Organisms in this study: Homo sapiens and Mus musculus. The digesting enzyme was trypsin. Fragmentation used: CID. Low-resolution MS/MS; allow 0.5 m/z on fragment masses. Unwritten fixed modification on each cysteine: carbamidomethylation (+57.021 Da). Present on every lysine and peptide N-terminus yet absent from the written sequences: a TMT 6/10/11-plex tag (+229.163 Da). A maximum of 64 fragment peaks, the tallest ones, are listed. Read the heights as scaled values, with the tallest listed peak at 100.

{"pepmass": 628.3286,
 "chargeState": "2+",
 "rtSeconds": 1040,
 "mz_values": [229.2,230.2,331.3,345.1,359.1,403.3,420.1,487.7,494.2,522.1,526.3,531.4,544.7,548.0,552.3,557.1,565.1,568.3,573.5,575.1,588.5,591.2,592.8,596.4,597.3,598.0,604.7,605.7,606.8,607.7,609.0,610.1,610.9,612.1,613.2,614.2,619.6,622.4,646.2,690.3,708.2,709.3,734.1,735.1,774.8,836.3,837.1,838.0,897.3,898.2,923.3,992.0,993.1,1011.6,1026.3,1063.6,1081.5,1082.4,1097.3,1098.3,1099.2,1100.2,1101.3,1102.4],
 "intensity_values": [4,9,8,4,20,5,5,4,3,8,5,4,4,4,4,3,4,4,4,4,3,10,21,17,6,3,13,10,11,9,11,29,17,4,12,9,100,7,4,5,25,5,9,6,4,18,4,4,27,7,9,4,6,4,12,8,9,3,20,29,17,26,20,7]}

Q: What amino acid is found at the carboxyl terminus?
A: The residue is arginine (R).

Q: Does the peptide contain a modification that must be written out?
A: No, nothing to report.

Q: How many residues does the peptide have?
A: 9 residues in total.

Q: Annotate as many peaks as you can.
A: 420.1 y4, 734.1 y7, 897.3 y8, 359.1 b1, 522.1 b2, 708.2 b4, 836.3 b5, 923.3 b6, 1081.5 b8, 591.2 b3-18, 690.3 b4-18, 494.2 a2, 619.6 precursor-18^2+, 709.3 b4 M+1, 735.1 y7 M+1, 837.1 b5 M+1, 898.2 y8 M+1, 1082.4 b8 M+1

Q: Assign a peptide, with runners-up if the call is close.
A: EYSVQSSAR, probability 99%

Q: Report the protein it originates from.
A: Rho GTPase-activating protein 6 (Arhgap6, O54834, Mus musculus), residues 574 to 582.